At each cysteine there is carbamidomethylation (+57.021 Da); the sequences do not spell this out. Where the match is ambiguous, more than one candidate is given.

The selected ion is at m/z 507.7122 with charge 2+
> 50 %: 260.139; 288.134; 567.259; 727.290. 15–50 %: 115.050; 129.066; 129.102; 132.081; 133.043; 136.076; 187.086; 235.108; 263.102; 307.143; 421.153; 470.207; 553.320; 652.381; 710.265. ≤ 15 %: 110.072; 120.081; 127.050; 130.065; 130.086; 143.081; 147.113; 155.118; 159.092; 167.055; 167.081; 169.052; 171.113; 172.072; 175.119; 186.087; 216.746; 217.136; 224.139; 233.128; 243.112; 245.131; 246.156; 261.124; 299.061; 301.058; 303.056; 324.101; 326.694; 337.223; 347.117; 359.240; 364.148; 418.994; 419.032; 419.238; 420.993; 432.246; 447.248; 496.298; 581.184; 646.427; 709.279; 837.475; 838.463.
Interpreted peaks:
| m/z | ion |
|---|---|
| 147.113 | y1 +K |
| 307.143 | y2 +C |
| 470.207 | y3 +Y |
| 567.259 | y4 +P |
| 727.290 | y5 +C |
| 364.148 | y5^2+ |
| 288.134 | b2 +TW |
| 129.102 | y1-H2O |
| 130.086 | y1-NH3 |
| 710.265 | y5-NH3 |
| 260.139 | a2 |
| 233.128 | PY-CO internal |
| 261.124 | PY internal |
| 324.101 | YC internal |
| 347.117 | WC internal |
| 421.153 | CPY internal |
| 581.184 | CPYC internal |
| 133.043 | imm(C(cam)) |
| 136.076 | imm(Y) |
| 159.092 | imm(W) |
Potential peptides: {"TWCPYCK": "99%"}
Explained intensity: 55% | Bonds covered: 5 of 6 | Source protein: Glutaredoxin and related proteins (A0A0F7SHF7) | Organism: Phaffia rhodozyma | Measured neutral mass: 1013.410 Da | Residues whose order the peaks leave open: T1-W2

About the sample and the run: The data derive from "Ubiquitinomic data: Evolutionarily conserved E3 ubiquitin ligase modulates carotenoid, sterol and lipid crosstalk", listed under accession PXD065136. The specimen is from Phaffia rhodozyma. The sample: strain: CBS 6938; material: cells; time: 12 h culture; extract: K-ε-GG ubiquitin remnant peptide enrichment. Protease for the digest: trypsin. Fragmentation was carried out by HCD, with Q Exactive HF-X as the instrument.